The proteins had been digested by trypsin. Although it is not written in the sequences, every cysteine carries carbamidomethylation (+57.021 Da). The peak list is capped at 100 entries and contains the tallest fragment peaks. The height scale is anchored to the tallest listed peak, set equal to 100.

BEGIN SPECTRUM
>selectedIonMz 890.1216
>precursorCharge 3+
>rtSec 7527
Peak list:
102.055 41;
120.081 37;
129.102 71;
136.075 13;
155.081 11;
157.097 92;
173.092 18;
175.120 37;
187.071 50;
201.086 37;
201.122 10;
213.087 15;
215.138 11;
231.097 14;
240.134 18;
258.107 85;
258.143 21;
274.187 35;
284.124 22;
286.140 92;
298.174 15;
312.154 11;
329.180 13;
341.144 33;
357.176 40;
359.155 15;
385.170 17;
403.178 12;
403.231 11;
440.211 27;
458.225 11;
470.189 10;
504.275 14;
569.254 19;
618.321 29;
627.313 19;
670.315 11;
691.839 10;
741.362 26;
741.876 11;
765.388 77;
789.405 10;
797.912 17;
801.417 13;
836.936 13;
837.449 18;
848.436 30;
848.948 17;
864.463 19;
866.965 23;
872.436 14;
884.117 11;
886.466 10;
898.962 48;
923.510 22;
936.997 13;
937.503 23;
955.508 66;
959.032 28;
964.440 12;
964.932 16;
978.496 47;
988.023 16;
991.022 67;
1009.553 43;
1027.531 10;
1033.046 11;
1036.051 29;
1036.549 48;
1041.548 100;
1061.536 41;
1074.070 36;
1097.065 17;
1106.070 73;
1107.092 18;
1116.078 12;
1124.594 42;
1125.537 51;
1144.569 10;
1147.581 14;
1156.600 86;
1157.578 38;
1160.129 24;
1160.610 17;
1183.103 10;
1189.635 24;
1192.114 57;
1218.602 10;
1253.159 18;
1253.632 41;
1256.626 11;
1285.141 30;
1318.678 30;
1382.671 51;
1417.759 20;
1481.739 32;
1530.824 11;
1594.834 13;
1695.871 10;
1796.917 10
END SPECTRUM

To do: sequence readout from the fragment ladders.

The precursor at m/z 890.1216, charge 3+, has a neutral mass of 2667.343 Da.

The y ions, taken from the C-terminus, build up from water plus a proton (19.018):
y1 175.120: +156.102 = R
y2 274.187: +99.067 = V
y3 403.231: +129.044 = E
y4 504.275: +101.044 = T
y5 618.321: +114.046 = N
y6 765.388: +147.067 = F
y7 864.463: +99.075 = V
y8 978.496: +114.033 = N
y9 1125.537: +147.041 = M(+15.99)
y10 1253.632: +128.095 = K
y11 1382.671: +129.039 = E
y12 1481.739: +99.068 = V
y13 1594.834: +113.095 = L/I
y14 1695.871: +101.037 = T
y15 1796.917: +101.046 = T
From the last y ion to the intact peptide (MH+): 871.43 = an unresolved gap

b series, reading in from the N-terminus, initial value a proton (1.007):
b 157.097: +156.090 = a mass that would fit R, or G + V
b 286.140: +129.043 = E
b 357.176: +71.036 = A
b 458.225: +101.049 = T
b 872.436: +414.211 = an unresolved gap

From these steps alone: [156.090]EAT[414.211]TTLVEKM[+15.9949]NVFNTEVR. L stands for leucine or isoleucine, which have the same mass.

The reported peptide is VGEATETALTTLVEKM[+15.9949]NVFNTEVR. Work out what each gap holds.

156.090 = VG (calculated 156.090)
414.211 = ETAL (calculated 414.211)
Its calculated mass is 2667.343 Da, and the precursor gives 2667.343.

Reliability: 0.99
Ions assigned:
imm. E 102.055
imm. F 120.081
a2 129.102
internal AT-18 155.081
b2 157.097
internal AT 173.092
y1 175.120
internal GE 187.071
internal EA 201.086
internal TE-18 213.087
internal LT 215.138
internal TE 231.097
internal GEA 258.107
a3 258.143
y2 274.187
b3 286.140
a4 329.180
b4 357.176
internal GEAT 359.155
y3 403.231
b5-18 440.211
b5 458.225
y4 504.275
b6-18 569.254
y5 618.321
y10^2 627.313
y11^2 691.839
y6 765.388
y13-17^2 789.405
y13^2 797.912
b16-18^2 836.936
y14^2 848.436
y7 864.463
y15-64^2 866.965
b9 872.436
precursor-18^3 884.117
y15^2 898.962
y16-64^2 923.510
y16^2 955.508
y8 978.496
y17^2 991.022
y18-64^2 1009.553
y18-17^2 1033.046
y18^2 1041.548
y9-64 1061.536
y19-64^2 1074.070
y19-18^2 1097.065
y19^2 1106.070
y20-64^2 1124.594
y9 1125.537
y20-18^2 1147.581
y20^2 1156.600
y21-18^2 1183.103
y10-64 1189.635
y21^2 1192.114
y10 1253.632
y22^2 1256.626
y23^2 1285.141
y11-64 1318.678
y11 1382.671
y12 1481.739
y13-64 1530.824
y13 1594.834
y14 1695.871
y15 1796.917